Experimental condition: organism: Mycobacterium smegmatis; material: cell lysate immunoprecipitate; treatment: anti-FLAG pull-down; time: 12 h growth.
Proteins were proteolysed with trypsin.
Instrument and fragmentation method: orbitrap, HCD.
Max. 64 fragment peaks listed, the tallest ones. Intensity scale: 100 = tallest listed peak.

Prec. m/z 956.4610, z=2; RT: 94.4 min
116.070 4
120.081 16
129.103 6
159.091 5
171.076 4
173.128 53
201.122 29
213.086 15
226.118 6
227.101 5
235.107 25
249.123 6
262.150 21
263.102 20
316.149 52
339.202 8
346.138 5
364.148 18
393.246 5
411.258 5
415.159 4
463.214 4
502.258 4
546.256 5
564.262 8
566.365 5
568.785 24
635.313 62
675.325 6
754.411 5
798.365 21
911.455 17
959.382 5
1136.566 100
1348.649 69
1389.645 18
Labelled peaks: y9 (1136.57); y11 (1348.65); y5 (635.31); a2 (173.13); b3 (316.15); b2 (201.12); int DF-CO (235.11); y9(2+) (568.79); y2 (262.15); y6 (798.37); int DF (263.10); int DFT (364.15); y7 (911.46); imm F (120.08); int PD (213.09); int PQL (339.20); b5 (564.26); int FT (249.12); int PQ (226.12); b5-H2O (546.26); int DFT-H2O (346.14); b4 (463.21)
Call: SIDFTPDPQLYPFESR (almost certain, 99%)
Precursor mass error: +1.3 ppm | Matched intensity: 88% | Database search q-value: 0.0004 | Neutral mass: 1910.907 Da